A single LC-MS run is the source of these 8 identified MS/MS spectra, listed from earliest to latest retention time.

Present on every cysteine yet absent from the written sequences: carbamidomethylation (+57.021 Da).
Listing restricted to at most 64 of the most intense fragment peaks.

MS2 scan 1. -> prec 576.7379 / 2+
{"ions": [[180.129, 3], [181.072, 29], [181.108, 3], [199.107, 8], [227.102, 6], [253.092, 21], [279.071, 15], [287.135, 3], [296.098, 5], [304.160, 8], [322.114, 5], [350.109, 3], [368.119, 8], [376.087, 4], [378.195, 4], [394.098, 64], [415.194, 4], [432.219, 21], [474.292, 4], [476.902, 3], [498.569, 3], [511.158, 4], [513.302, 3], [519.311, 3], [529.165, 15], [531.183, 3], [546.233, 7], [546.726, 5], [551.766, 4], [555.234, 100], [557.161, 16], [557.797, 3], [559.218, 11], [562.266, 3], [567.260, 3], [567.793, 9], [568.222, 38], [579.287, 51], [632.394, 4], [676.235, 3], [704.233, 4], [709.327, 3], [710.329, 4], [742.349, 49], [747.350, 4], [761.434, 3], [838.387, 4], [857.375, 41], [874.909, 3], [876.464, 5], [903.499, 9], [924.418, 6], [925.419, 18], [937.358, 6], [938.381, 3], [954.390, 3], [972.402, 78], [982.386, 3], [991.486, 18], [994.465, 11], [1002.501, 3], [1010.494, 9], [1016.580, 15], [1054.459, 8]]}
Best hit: [Carbamyl]-HDDYFQER 99%
Interpreted peaks: 181.072 -> b1; 287.135 -> y2-NH3; 296.098 -> b2; 304.160 -> y2; 415.194 -> y3-NH3; 432.219 -> y3; 568.222 -> precursor-NH3 2+; 579.287 -> y4; 742.349 -> y5; 857.375 -> y6; 954.390 -> y7-H2O; 972.402 -> y7

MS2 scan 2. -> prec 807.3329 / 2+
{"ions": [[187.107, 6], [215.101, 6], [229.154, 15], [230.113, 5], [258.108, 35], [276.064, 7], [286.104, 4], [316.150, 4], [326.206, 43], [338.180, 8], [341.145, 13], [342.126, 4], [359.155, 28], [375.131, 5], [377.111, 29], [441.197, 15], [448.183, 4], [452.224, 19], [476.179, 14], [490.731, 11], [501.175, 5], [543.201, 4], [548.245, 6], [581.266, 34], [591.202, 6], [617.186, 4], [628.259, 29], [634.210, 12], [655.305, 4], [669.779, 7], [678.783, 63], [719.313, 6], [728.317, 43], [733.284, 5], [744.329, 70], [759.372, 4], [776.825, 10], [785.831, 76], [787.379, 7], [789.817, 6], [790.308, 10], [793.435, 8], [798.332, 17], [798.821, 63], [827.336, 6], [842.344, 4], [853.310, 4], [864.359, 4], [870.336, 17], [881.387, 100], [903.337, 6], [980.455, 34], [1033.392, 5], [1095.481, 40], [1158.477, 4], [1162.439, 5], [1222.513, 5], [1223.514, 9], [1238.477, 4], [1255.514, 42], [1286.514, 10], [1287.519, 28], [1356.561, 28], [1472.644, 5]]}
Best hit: [Carbamyl]-DVTCDVHYENYR 99%
Interpreted peaks: 187.107 -> int. DV-CO; 215.101 -> int. DV; 230.113 -> a2; 258.108 -> b2; 276.064 -> int. CD; 338.180 -> y2; 341.145 -> b3-H2O; 359.155 -> b3; 375.131 -> int. CDV; 377.111 -> int. TCD; 441.197 -> y6 2+; 452.224 -> y3; 476.179 -> int. VTCD; 490.731 -> y7 2+; 501.175 -> b4-H2O; 548.245 -> y8 2+; 581.266 -> y4; 628.259 -> y9 2+; 634.210 -> b5; 669.779 -> y10-H2O 2+; 678.783 -> y10 2+; 719.313 -> y11-H2O 2+; 728.317 -> y11 2+; 733.284 -> b6; 744.329 -> y5; 798.332 -> precursor-H2O 2+; 798.821 -> precursor-NH3 2+; 842.344 -> a7; 864.359 -> y6-NH3; 870.336 -> b7; 881.387 -> y6; 980.455 -> y7; 1033.392 -> b8; 1095.481 -> y8; 1162.439 -> b9; 1238.477 -> y9-NH3; 1255.514 -> y9; 1356.561 -> y10

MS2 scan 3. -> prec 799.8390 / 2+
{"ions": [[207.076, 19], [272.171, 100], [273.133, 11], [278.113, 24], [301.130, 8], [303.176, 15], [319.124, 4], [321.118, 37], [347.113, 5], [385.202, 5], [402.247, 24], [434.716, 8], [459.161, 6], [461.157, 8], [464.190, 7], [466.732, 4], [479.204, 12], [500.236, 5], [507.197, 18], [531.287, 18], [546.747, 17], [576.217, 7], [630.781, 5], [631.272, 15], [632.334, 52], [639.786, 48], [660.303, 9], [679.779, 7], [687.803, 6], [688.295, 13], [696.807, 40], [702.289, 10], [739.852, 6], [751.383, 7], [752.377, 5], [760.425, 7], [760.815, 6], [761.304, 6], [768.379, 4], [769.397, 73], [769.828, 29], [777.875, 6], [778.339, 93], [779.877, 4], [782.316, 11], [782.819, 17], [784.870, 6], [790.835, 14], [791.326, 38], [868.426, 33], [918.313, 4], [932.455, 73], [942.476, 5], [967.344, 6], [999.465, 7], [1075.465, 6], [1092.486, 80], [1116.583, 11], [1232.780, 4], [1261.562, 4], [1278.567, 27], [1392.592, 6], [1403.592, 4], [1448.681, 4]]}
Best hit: [Carbamyl]-YNWCYHTEVQR 99%
Interpreted peaks: 207.076 -> b1; 273.133 -> int. NW-CO; 301.130 -> int. NW; 303.176 -> y2; 319.124 -> int. WC-CO; 321.118 -> b2; 347.113 -> int. WC; 385.202 -> y6 2+; 402.247 -> y3; 461.157 -> int. NWC; 466.732 -> y7 2+; 479.204 -> a3; 507.197 -> b3; 531.287 -> y4; 546.747 -> y8 2+; 630.781 -> y9-H2O 2+; 631.272 -> y9-NH3 2+; 632.334 -> y5; 639.786 -> y9 2+; 687.803 -> y10-H2O 2+; 688.295 -> y10-NH3 2+; 696.807 -> y10 2+; 751.383 -> y6-H2O; 769.397 -> y6; 790.835 -> precursor-H2O 2+; 791.326 -> precursor-NH3 2+; 932.455 -> y7; 967.344 -> b6; 1075.465 -> y8-NH3; 1092.486 -> y8; 1278.567 -> y9

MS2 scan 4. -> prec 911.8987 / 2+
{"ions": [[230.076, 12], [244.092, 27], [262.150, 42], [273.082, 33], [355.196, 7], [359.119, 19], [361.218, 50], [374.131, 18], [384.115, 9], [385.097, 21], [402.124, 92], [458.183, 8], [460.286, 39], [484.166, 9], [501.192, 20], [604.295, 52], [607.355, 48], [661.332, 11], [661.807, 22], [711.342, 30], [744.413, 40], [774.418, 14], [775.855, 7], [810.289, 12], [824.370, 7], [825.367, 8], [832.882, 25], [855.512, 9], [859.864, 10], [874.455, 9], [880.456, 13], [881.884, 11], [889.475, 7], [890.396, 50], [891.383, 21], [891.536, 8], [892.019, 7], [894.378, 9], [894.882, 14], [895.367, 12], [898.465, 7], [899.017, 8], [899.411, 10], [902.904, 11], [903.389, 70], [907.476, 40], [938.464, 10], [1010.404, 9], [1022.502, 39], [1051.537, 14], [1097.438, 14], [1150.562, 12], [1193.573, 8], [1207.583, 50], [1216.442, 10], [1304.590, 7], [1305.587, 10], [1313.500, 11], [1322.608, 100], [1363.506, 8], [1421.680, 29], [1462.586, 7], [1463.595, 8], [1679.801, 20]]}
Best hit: [Carbamyl]-DNEVDGQDYHFVVSR 99%
Interpreted peaks: 244.092 -> int. NE; 262.150 -> y2; 273.082 -> b2; 361.218 -> y3; 374.131 -> a3; 384.115 -> b3-H2O; 385.097 -> b3-NH3; 402.124 -> b3; 460.286 -> y4; 484.166 -> b4-NH3; 501.192 -> b4; 604.295 -> y10 2+; 607.355 -> y5; 661.807 -> y11 2+; 711.342 -> y12 2+; 744.413 -> y6; 824.370 -> y14-NH3 2+; 832.882 -> y14 2+; 903.389 -> precursor-NH3 2+; 907.476 -> y7; 1022.502 -> y8; 1150.562 -> y9; 1207.583 -> y10; 1216.442 -> b10; 1304.590 -> y11-H2O; 1305.587 -> y11-NH3; 1322.608 -> y11; 1363.506 -> b11; 1421.680 -> y12; 1462.586 -> b12; 1463.595 -> b12 isotope

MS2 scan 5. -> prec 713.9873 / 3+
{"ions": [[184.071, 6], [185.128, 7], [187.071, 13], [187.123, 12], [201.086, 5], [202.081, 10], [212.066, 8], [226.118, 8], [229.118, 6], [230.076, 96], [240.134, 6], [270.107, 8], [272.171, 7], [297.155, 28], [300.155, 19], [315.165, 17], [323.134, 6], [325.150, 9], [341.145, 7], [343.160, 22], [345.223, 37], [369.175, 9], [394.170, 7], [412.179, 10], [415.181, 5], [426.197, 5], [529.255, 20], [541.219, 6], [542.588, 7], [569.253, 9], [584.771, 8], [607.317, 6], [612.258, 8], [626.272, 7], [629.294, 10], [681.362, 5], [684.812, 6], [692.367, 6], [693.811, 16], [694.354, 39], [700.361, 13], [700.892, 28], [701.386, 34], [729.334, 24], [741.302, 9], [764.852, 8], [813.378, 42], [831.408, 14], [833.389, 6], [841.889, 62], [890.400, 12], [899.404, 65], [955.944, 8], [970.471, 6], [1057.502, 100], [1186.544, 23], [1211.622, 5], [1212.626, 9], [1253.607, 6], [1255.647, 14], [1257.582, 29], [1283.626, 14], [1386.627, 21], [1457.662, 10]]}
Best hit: [Carbamyl]-DALDGPAAEAEPEHSFDGLR 99%
Interpreted peaks: 185.128 -> int. AL; 201.086 -> int. AE; 202.081 -> a2; 212.066 -> b2-H2O; 226.118 -> int. GPA; 229.118 -> int. LD; 230.076 -> b2; 240.134 -> int. PAA; 270.107 -> int. DGP; 297.155 -> int. GPAA; 300.155 -> int. ALD; 315.165 -> a3; 325.150 -> b3-H2O; 341.145 -> int. DGPA; 343.160 -> b3; 345.223 -> y3; 369.175 -> int. PAAE; 529.255 -> y9 2+; 569.253 -> int. PAAEAE; 584.771 -> y10-H2O 2+; 607.317 -> y5; 612.258 -> b6; 629.294 -> y11 2+; 684.812 -> y12-H2O 2+; 693.811 -> y12 2+; 694.354 -> y6; 729.334 -> y13 2+; 764.852 -> y14 2+; 813.378 -> y15 2+; 831.408 -> y7; 841.889 -> y16 2+; 890.400 -> y17-H2O 2+; 899.404 -> y17 2+; 955.944 -> y18 2+; 1057.502 -> y9; 1186.544 -> y10; 1257.582 -> y11; 1386.627 -> y12; 1457.662 -> y13

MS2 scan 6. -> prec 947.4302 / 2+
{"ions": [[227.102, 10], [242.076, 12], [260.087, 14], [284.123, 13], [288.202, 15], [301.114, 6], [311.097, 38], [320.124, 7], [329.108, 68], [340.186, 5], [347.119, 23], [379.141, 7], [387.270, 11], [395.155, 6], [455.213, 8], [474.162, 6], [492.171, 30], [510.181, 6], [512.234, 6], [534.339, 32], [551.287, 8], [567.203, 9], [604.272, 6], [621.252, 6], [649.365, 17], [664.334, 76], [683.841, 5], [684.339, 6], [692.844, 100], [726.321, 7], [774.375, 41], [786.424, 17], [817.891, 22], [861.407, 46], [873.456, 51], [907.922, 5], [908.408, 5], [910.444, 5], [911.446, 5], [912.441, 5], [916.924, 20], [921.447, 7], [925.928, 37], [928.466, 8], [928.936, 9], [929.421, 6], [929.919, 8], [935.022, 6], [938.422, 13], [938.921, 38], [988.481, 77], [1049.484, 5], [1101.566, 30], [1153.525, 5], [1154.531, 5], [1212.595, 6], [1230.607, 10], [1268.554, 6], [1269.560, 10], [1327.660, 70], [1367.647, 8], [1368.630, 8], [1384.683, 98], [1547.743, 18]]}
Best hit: [Carbamyl]-ESSYGPEIDSHDFVLR 99%
Interpreted peaks: 227.102 -> int. PE; 242.076 -> b2-H2O; 260.087 -> b2; 284.123 -> int. GPE; 288.202 -> y2; 329.108 -> b3-H2O; 340.186 -> int. PEI; 347.119 -> b3; 387.270 -> y3; 395.155 -> int. SSYG; 455.213 -> int. PEID; 492.171 -> b4-H2O; 510.181 -> b4; 534.339 -> y4; 551.287 -> y9 2+; 567.203 -> b5; 649.365 -> y5; 664.334 -> y11 2+; 683.841 -> y12-H2O 2+; 684.339 -> y12-H2O 2+ isotope; 692.844 -> y12 2+; 774.375 -> y13 2+; 786.424 -> y6; 817.891 -> y14 2+; 861.407 -> y15 2+; 873.456 -> y7; 938.422 -> precursor-H2O 2+; 938.921 -> precursor-NH3 2+; 988.481 -> y8; 1101.566 -> y9; 1212.595 -> y10-H2O; 1230.607 -> y10; 1327.660 -> y11; 1367.647 -> y12-NH3; 1384.683 -> y12; 1547.743 -> y13

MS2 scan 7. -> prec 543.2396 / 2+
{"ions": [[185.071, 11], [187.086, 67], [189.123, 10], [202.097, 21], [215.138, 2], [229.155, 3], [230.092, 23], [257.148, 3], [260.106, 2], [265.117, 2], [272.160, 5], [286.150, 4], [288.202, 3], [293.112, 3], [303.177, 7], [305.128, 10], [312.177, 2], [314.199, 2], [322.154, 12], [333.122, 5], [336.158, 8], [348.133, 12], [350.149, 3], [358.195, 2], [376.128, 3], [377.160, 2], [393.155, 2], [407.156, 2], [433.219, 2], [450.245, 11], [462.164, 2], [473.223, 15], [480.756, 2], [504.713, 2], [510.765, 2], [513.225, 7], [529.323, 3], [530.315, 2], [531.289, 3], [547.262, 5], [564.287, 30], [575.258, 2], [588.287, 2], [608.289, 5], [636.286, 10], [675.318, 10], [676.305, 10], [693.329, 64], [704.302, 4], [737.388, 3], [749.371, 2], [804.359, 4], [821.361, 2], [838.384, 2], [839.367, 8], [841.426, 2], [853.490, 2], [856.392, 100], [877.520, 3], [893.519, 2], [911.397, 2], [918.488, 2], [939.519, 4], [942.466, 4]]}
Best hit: [Carbamyl]-WYENFQR 99%
Interpreted peaks: 202.097 -> a1; 230.092 -> b1; 265.117 -> int. YE-CO; 286.150 -> y2-NH3; 293.112 -> int. YE; 303.177 -> y2; 393.155 -> b2; 407.156 -> int. YEN; 433.219 -> y3-NH3; 450.245 -> y3; 547.262 -> y4-NH3; 564.287 -> y4; 675.318 -> y5-H2O; 676.305 -> y5-NH3; 693.329 -> y5; 838.384 -> y6-H2O; 839.367 -> y6-NH3; 856.392 -> y6

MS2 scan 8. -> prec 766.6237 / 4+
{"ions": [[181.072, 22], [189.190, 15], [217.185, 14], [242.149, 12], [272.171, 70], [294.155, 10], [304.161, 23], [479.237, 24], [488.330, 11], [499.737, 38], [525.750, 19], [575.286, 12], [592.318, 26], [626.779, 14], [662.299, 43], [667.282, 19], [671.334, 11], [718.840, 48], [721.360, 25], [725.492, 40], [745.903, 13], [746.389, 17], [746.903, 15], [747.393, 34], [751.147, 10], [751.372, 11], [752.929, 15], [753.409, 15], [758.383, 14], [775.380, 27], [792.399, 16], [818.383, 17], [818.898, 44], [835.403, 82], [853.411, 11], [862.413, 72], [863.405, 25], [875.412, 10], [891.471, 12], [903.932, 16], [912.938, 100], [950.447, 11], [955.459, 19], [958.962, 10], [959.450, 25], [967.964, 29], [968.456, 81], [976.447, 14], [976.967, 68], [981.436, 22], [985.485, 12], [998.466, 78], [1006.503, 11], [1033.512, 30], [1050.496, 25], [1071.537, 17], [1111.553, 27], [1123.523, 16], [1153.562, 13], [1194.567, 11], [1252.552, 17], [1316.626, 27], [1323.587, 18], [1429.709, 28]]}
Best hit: [Carbamyl]-HLGQIENYLQTSSLLASDHHLTEEER 99%
Interpreted peaks: 181.072 -> b1; 242.149 -> int. QI; 294.155 -> b2; 304.161 -> y2; 479.237 -> b4; 499.737 -> b8 2+; 525.750 -> y8 2+; 592.318 -> b5; 626.779 -> y10 2+; 662.299 -> y11 2+; 718.840 -> y12 2+; 721.360 -> b6; 775.380 -> y13 2+; 818.383 -> b7-NH3; 818.898 -> y14 2+; 835.403 -> b7; 853.411 -> y15-H2O 2+; 862.413 -> y15 2+; 903.932 -> y16-H2O 2+; 912.938 -> y16 2+; 967.964 -> y17-H2O 2+; 968.456 -> y17-NH3 2+; 976.967 -> y17 2+; 981.436 -> b8-NH3; 998.466 -> b8; 1033.512 -> y18 2+; 1050.496 -> y8; 1111.553 -> b9; 1252.552 -> y10; 1323.587 -> y11

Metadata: Sample organism: Homo sapiens. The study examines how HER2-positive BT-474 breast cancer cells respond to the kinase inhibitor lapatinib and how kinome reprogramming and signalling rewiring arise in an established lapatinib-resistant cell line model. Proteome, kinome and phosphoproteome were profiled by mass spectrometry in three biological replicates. The sample: strain: BT-474; material: cultured breast cancer cells; extract: full proteome, hydrophilic strong anion exchange fractionation; fraction: 23. For digestion, trypsin was used. Fragmentation: HCD.